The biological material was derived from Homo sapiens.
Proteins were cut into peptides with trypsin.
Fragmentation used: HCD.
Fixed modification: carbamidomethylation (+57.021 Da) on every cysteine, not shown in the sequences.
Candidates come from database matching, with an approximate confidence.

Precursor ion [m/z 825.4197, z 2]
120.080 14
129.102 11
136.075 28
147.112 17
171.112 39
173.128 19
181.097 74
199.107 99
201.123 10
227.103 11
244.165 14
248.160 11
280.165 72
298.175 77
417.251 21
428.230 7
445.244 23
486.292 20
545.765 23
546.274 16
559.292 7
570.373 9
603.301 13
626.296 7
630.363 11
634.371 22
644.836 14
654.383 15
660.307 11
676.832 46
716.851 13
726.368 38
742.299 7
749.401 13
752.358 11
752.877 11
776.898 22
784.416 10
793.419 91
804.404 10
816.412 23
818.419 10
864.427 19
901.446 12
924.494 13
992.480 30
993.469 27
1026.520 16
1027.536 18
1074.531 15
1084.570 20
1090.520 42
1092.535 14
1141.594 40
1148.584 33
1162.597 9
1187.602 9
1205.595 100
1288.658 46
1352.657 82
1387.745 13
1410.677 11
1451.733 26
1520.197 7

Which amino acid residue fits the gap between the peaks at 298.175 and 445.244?
Here the gap is 147.069, a match for phenylalanine (F) with its residue mass of 147.068.

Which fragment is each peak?
120.080 (F immonium); 129.102 (y1-H2O); 147.112 (y1); 171.112 (a2); 181.097 (b2-H2O); 199.107 (b2); 201.123 (y2-NH3); 280.165 (b3-H2O); 298.175 (b3); 417.251 (a4); 445.244 (b4); 546.274 (y9++); 559.292 (b6); 570.373 (y5-CH4SO); 603.301 (y11++); 634.371 (y5); 644.836 (y12-CH4SO++); 660.307 (b12++); 676.832 (y12++); 716.851 (b13++); 726.368 (y13++); 749.401 (y6); 752.358 (b14++); 776.898 (y14++); 793.419 (precursor-CH4SO++); 816.412 (precursor-H2O++); 864.427 (y7); 901.446 (b9); 992.480 (y8); 1074.531 (y9-NH3); 1084.570 (y10-CH4SO); 1141.594 (y11-CH4SO); 1148.584 (y10); 1187.602 (y11-H2O); 1205.595 (y11); 1288.658 (y12-CH4SO); 1352.657 (y12); 1451.733 (y13)

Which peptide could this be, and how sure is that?
1) PTVFGGVQDDM[+15.9949]RIAK | very strong

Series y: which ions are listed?
y1, y5, y6, y7, y8, y9, y10, y11, y12, y13 and y14.

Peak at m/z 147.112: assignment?
m/z 147.112 is identified as y1, representing the last residue (K), charge 1+.

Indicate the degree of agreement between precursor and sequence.
The error is +0.3 ppm relative to the theoretical m/z of 825.4194.

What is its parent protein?
Aldehyde dehydrogenase X, mitochondrial (ALDH1B1, P30837), residues 400 to 414.